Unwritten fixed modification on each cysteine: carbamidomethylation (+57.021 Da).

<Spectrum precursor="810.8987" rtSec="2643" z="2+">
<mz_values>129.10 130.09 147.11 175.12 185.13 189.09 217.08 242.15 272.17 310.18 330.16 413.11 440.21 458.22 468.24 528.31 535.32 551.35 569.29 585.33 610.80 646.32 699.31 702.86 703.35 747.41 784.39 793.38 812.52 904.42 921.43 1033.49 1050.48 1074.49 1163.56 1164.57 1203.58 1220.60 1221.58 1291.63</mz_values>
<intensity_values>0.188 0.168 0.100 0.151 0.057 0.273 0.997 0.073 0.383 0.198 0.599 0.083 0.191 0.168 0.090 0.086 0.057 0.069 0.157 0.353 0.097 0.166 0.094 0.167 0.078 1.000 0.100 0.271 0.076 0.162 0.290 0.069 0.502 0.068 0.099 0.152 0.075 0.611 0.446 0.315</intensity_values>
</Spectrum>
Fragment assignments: 147.11 (y1 +K); 310.18 (y2 +Y); 468.24 (y4 +SA); 569.29 (y5 +T); 793.38 (y7 +SH); 921.43 (y8 +Q); 1050.48 (y9 +E); 1163.56 (y10 +I); 1220.60 (y11 +G); 610.80 (y11++); 1291.63 (y12 +A); 646.32 (y12++); 702.86 (y13++ +L); 217.08 (b2 +SE); 330.16 (b3 +L); 458.22 (b5 +AG); 129.10 (y1-H2O); 130.09 (y1-NH3); 904.42 (y8-NH3); 1203.58 (y11-NH3); 440.21 (b5-H2O); 189.09 (a2); 185.13 (internal LA); 242.15 (internal LAG)
Candidate peptides:
1) SELAGIEQSHTSAYK	0.99
PTMs: none
Theoretical neutral mass: 1619.7791 Da
Bonds covered: 11 of 14
Source protein: BTB/POZ domain-containing protein 8 (Btbd8, D3YUB6)
Protein positions: 1023-1037
Residues whose order the peaks leave open: S1-E2, S9-H10, S12-A13

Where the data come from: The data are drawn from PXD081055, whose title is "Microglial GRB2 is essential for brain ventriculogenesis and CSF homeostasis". organism=Mus musculus. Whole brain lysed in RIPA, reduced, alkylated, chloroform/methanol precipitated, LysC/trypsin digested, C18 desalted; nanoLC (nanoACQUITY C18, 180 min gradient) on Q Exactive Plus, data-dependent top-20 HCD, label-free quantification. Enzyme used for proteolysis: trypsin. Fragment spectra were generated by HCD and measured on Q Exactive Plus.